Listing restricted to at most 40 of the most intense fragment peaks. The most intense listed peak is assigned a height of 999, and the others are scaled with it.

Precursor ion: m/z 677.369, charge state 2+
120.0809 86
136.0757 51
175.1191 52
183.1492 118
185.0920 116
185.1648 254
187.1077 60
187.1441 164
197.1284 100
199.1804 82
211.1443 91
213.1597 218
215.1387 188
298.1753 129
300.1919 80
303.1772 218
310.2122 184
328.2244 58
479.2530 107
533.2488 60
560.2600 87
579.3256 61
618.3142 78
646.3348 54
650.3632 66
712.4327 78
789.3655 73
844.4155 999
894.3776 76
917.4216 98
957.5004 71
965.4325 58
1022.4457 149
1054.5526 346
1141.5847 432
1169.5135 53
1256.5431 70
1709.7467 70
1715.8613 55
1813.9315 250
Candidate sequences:
  IVSPLPESIDQR, 75%
  IVSPLPESLDQR, 20%
Precursor neutral mass: 1352.723 Da
Ion assignments under the best match: 844.4155 is y7+ | 1141.5847 is y10+ | 1054.5526 is y9+ | 185.1648 is a2+ | 303.1772 is y2+ | 213.1597 is b2+ | 298.1753 is int SPL | 183.1492 is int PL-CO | 185.0920 is int SP | 479.2530 is y8++ | 211.1443 is int PL | 300.1919 is b3+ | 618.3142 is y5+ | 957.5004 is y8+ | 187.1077 is int VS | 175.1191 is y1+

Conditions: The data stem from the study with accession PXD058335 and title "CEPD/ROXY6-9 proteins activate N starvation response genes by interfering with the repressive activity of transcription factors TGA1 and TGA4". Sample organism: Arabidopsis thaliana. Roots labeled with 150 µM biotin for 1 h; streptavidin bead enrichment of biotinylated proteins, SDS-PAGE in-gel trypsin digest, C18 StageTip cleanup; nanoLC-MS/MS on Q Exactive HF, DDA top10 HCD. Conditions of this sample: strain: Col-0; material: root; treatment: biotin 150 µM, 1 h; extract: streptavidin pull-down of biotinylated proteins. Proteins were subjected to digestion with trypsin. Note that the instrument was Q Exactive HF. Fragments with a clear isotope pattern were recalculated as singly charged ions.